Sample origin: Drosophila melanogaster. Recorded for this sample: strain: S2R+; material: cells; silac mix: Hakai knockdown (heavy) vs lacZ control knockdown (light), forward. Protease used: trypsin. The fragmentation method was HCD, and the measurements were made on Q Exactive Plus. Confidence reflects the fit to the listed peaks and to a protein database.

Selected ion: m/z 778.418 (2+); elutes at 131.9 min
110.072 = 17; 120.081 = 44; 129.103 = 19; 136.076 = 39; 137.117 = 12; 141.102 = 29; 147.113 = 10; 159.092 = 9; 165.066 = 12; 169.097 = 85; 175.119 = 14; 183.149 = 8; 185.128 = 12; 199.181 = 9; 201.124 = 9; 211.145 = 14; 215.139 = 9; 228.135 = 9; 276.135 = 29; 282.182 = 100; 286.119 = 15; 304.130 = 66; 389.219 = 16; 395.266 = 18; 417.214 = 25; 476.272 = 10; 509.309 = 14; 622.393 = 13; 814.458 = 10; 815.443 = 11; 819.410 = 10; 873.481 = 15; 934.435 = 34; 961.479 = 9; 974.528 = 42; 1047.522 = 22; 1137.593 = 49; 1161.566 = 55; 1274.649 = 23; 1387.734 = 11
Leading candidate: [Delta:H(2)C(2)]-AALLNLDEDVDLTK
Reliability: probable
Close rivals: none close
Share of listed intensity explained: 50%; Cleavages seen: 8 of 13; Protein match: LD05247p (Dmel\CG8839, Q7K2E1); Taxon: Drosophila melanogaster; Precursor neutral mass: 1554.821 Da; Order not shown by the fragments: A1-A2, E8-V10, D11-T13
Peak annotations: b3 282.182 | b2 169.097 | y10 1161.566 | y8 934.435 | a2 141.102 | y11 1274.649 | y9 1047.522 | y1-18 129.103 | b4 395.266 | b5 509.309 | b6 622.393 | internal AL 185.128 | y12 1387.734 | y7 819.410 | y1 147.113 | y4 476.272 | internal LT 215.139 | internal LN 228.135